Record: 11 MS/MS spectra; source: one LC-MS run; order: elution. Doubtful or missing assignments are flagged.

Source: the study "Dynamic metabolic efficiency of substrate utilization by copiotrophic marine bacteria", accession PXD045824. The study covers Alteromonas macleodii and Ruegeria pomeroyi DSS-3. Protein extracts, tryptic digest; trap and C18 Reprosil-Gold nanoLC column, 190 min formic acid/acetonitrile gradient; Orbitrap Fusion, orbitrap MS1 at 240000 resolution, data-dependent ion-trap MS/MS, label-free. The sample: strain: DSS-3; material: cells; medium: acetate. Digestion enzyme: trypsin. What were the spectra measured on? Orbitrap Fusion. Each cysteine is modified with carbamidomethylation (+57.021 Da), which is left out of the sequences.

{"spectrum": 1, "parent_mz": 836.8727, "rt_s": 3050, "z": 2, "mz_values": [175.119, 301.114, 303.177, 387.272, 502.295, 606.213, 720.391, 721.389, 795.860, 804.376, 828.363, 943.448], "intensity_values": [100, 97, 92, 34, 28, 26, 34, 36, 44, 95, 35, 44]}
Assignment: DGQINHNM(ox)EDDVIR with an M+1 precursor (85%); else none of these (15%)
Ion assignments:
- y1, 175.119
- b3, 301.114
- y3, 387.272
- y4, 502.295
- prec-CH4SO++, 804.376
- y8-CH4SO, 943.448

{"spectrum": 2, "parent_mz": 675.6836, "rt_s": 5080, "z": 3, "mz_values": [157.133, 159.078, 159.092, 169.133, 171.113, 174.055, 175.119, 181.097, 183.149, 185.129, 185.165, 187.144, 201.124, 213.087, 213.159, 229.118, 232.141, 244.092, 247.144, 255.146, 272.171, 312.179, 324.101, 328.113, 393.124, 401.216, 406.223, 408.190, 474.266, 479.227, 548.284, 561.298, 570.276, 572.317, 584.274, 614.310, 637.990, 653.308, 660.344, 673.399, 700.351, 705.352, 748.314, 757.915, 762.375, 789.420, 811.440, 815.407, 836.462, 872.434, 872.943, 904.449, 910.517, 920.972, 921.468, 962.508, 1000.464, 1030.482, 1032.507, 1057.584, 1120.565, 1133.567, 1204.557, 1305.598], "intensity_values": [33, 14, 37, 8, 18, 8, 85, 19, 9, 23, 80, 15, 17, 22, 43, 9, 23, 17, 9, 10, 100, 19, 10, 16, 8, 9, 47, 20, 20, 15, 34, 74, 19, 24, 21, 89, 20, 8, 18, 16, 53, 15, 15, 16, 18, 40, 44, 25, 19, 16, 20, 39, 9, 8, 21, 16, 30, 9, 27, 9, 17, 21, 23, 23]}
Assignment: IAPDDGGKDVFVHISAVER (90%)
Ion assignments:
- a2, 157.133
- y1, 175.119
- b2, 185.129
- PDD internal, 328.113
- y7++, 406.223
- y4, 474.266
- y5, 561.298
- y17+++, 614.310
- y18+++, 637.990
- y7, 811.440
- y16++, 872.434
- y16++ 13C, 872.943
- y8, 910.517
- y9, 1057.584

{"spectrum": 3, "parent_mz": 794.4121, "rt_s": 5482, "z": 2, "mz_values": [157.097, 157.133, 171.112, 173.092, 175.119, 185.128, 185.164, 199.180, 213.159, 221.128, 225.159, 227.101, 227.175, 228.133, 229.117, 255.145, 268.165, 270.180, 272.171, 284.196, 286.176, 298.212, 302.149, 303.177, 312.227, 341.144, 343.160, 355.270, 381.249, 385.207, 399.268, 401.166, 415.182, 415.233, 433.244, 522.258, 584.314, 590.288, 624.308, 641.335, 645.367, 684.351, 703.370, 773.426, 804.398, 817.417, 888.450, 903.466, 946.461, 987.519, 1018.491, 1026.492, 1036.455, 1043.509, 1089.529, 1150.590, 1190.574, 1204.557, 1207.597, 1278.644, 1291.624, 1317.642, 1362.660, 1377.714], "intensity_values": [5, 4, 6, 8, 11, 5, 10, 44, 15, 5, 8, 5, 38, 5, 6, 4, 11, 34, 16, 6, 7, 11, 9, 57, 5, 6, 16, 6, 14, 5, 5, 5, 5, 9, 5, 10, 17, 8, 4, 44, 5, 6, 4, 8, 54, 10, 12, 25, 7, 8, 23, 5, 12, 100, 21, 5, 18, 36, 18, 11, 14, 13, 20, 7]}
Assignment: VGLLDADVYGPSQPR with an M+1 precursor (99%)
Ion assignments:
- b2, 157.097
- y1, 175.119
- y2-NH3, 255.145
- b3, 270.180
- y2, 272.171
- GLL internal, 284.196
- DADV internal, 401.166
- LDAD internal, 415.182
- y5, 584.314
- y6-NH3, 624.308
- y6, 641.335
- b7, 684.351
- y7, 804.398
- y8, 903.466
- y9, 1018.491
- y10, 1089.529
- y11, 1204.557
- y12, 1317.642

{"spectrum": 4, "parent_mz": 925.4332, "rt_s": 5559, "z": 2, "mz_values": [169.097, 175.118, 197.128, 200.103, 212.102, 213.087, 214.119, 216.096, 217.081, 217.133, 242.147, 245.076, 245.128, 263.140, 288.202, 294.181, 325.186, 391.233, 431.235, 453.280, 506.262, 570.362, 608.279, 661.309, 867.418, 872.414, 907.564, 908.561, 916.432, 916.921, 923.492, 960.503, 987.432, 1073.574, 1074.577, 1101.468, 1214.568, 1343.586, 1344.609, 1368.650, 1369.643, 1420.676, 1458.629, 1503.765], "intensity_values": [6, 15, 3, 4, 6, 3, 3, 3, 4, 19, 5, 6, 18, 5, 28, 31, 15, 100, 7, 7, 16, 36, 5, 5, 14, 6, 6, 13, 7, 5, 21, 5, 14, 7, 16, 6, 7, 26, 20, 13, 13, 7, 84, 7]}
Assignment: DEATGERLDNLEDPFK with an M+1 precursor (99%)
Ion assignments:
- DP internal, 213.087
- a2, 217.081
- PF-CO internal, 217.133
- b2, 245.076
- PF internal, 245.128
- y2, 294.181
- y3, 391.233
- y4, 506.262
- y15++, 867.418
- b8, 872.414
- prec-NH3++, 916.432
- b9, 987.432
- b10, 1101.468
- b11, 1214.568
- b12, 1343.586
- b13, 1458.629

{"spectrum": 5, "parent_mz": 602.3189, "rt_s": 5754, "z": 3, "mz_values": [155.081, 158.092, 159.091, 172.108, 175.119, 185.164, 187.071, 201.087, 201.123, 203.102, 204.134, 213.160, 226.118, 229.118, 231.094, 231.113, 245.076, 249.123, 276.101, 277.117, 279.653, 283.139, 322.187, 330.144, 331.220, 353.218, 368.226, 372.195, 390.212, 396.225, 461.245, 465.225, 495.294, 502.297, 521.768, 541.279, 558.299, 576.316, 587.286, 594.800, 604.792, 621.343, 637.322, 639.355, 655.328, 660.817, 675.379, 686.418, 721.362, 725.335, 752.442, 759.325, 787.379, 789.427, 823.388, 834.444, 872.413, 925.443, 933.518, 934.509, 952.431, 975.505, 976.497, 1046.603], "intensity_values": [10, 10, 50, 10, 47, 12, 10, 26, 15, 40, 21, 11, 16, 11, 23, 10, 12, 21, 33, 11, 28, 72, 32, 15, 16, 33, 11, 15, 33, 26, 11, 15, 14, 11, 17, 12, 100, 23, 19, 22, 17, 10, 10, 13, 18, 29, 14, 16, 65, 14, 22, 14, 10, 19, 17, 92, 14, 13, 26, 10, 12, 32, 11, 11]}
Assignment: NRPGLTIVEGEVTDFR with an M+2 precursor (90%)
Ion assignments:
- y1-NH3, 158.092
- y1, 175.119
- y2, 322.187
- b6-H2O, 621.343
- y5, 637.322
- b6, 639.355
- b7, 752.442
- y7, 823.388
- y8, 952.431

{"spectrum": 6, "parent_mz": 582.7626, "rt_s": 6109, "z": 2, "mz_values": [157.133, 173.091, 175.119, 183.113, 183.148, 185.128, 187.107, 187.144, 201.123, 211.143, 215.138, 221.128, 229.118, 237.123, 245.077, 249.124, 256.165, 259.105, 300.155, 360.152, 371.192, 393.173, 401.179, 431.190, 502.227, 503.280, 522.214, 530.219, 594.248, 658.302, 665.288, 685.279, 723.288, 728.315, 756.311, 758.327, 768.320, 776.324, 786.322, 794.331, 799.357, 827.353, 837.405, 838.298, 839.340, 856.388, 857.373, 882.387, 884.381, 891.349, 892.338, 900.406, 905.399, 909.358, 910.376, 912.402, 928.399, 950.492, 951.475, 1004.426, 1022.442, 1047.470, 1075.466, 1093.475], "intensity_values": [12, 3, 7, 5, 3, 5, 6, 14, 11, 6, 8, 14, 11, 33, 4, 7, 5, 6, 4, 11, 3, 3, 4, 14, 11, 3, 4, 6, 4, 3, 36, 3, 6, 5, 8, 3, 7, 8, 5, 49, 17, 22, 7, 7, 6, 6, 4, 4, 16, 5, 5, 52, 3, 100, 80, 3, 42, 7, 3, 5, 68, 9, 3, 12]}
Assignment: AALDEYAATFA with a sodium ion in place of a proton (+21.982 Da) (unlocalised) (55%); else AAIDEYAATFA + a sodium ion in place of a proton (+21.982 Da) (site open) (35%)
The sequence fits with Ile and with Leu.
Ion assignments, assuming the first:
- AL-CO internal, 157.133
- AT internal, 173.091
- AL internal, 185.128
- LD-CO internal, 201.123
- TF-CO internal, 221.128
- LD internal, 229.118
- y2, 237.123
- TF internal, 249.124
- b3, 256.165
- ALD internal, 300.155
- b4, 371.192
- b5, 522.214
- b6, 685.279
- a7, 728.315
- b7, 756.311
- y7-H2O, 776.324
- y7, 794.331
- a8, 799.357
- b8, 827.353
- y8-H2O, 891.349
- a9, 900.406
- y8, 909.358
- b9, 928.399
- y9-H2O, 1004.426
- y9, 1022.442
- a10, 1047.470
- b10, 1075.466
- y10, 1093.475

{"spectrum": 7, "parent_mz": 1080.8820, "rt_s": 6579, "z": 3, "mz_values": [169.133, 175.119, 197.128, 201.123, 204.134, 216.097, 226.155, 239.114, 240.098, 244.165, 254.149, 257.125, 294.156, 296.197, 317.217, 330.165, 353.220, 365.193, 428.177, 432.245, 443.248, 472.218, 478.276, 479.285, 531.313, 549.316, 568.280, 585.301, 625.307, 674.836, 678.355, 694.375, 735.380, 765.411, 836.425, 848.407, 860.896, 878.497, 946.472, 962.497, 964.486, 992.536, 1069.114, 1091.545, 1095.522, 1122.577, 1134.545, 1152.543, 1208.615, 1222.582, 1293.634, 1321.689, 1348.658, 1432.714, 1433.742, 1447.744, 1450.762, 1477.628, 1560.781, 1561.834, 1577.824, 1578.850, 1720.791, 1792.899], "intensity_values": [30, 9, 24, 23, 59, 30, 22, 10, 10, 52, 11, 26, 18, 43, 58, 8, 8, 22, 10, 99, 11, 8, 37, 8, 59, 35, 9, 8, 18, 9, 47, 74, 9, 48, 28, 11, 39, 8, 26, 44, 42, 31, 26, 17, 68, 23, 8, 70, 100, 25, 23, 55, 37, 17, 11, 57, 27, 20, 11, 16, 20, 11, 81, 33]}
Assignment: VGHALAEGTQMGPVVSQQQLSENLAYVDLGK with an M+1 precursor (99%)
Ion assignments:
- PV-CO internal, 169.133
- PV internal, 197.128
- LS internal, 201.123
- y2, 204.134
- SQ internal, 216.097
- GPV internal, 254.149
- QQ internal, 257.125
- b3, 294.156
- PVV internal, 296.197
- y3, 317.217
- LSE internal, 330.165
- GPVV internal, 353.220
- b4, 365.193
- y4, 432.245
- SQQQ internal, 472.218
- b5, 478.276
- y5, 531.313
- b6, 549.316
- b13++, 625.307
- b14++, 674.836
- b7, 678.355
- y6, 694.375
- b8, 735.380
- y7, 765.411
- b9, 836.425
- y8, 878.497
- b10-H2O, 946.472
- b10, 964.486
- y9, 992.536
- b11, 1095.522
- b12-H2O, 1134.545
- b12, 1152.543
- y11, 1208.615
- y12, 1321.689
- b14, 1348.658
- y13-NH3, 1432.714
- b15, 1447.744
- y14-NH3, 1560.781
- y14, 1577.824
- y16, 1792.899

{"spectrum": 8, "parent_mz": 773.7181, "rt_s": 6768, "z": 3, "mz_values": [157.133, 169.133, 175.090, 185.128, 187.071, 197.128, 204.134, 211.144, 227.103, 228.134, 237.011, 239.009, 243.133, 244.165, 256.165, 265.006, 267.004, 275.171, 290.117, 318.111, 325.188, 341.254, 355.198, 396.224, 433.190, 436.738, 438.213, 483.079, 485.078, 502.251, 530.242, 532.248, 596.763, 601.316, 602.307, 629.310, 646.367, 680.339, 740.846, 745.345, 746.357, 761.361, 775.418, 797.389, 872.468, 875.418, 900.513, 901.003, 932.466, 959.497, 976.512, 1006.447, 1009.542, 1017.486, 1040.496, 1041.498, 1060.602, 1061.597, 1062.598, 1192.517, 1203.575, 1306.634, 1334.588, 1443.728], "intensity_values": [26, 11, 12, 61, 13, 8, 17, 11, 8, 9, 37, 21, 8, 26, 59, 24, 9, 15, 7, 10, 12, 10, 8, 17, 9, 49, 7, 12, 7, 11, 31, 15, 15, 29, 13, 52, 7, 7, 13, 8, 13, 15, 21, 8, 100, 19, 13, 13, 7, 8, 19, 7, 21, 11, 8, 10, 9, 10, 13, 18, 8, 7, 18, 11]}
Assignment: AAPEKDLYEMGEIPPMGFVPK (90%)
Ion assignments:
- y2, 244.165
- EMG internal, 318.111
- PEK internal, 355.198
- PMGF internal, 433.190
- y8++, 436.738
- PPMGF internal, 530.242
- PPMGFV internal, 629.310
- y7, 775.418
- y8, 872.468
- b9, 1017.486
- b12, 1334.588

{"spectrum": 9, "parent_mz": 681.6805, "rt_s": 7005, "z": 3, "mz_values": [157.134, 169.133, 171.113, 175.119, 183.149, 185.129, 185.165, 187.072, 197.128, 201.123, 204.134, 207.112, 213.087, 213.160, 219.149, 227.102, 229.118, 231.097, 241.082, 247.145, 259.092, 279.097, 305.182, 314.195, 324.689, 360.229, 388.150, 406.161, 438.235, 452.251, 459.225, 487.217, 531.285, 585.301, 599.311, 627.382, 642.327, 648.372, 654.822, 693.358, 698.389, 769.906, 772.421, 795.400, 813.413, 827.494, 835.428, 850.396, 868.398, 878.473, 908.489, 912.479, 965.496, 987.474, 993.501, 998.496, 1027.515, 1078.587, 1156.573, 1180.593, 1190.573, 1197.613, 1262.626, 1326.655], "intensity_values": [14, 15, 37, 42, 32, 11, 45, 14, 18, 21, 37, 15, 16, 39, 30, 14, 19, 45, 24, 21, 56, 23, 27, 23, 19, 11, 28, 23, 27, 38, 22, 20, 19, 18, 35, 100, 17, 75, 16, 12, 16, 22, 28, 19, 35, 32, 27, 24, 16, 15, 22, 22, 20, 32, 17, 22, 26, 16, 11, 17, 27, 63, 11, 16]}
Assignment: no peptide assigned

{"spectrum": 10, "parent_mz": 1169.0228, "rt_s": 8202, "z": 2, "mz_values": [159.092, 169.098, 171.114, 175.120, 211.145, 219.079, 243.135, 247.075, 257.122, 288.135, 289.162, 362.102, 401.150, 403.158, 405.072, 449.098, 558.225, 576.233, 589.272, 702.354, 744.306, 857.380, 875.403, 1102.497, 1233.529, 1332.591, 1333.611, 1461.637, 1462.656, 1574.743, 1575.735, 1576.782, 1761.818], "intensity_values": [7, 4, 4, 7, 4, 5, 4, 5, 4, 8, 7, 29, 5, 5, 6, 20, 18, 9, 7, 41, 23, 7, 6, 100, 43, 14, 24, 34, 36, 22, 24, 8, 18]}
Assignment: DMDLTWIEVMPMGDIGNENR with an M+1 precursor (99%)
Ion assignments:
- imm W, 159.092
- IG internal, 171.114
- y1, 175.120
- a2, 219.079
- IE internal, 243.135
- b2, 247.075
- TW internal, 288.135
- y2, 289.162
- b3, 362.102
- PMGD internal, 401.150
- b5-H2O, 558.225
- b5, 576.233
- y5, 589.272
- y6, 702.354
- b6-H2O, 744.306
- b7-H2O, 857.380
- b7, 875.403
- y10, 1102.497
- y11, 1233.529
- y12, 1332.591
- y13, 1461.637
- b12, 1462.656
- y14, 1574.743
- y14 13C, 1575.735

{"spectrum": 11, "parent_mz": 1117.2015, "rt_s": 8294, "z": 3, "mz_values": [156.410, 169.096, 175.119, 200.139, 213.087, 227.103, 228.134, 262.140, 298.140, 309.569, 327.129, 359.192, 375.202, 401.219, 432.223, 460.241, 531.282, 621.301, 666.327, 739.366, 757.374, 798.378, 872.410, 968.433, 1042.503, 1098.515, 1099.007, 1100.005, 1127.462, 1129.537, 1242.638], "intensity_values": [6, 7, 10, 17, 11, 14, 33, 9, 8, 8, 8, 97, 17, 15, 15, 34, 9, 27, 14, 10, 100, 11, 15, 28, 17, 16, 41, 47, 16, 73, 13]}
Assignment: NLFGYAPDNPGFVAGTIEENISGLDPEATPDK with an M+1 precursor (85%); else none of these (15%)
Ion assignments:
- AP internal, 169.096
- a2, 200.139
- PD internal, 213.087
- PE internal, 227.103
- b2, 228.134
- y2, 262.140
- PEA internal, 298.140
- PDN internal, 327.129
- y3, 359.192
- b3, 375.202
- PGFV internal, 401.219
- b4, 432.223
- y4, 460.241
- y5, 531.282
- b6, 666.327
- y7-H2O, 739.366
- y7, 757.374
- y8, 872.410
- y10, 1042.503
- y11, 1129.537
- y12, 1242.638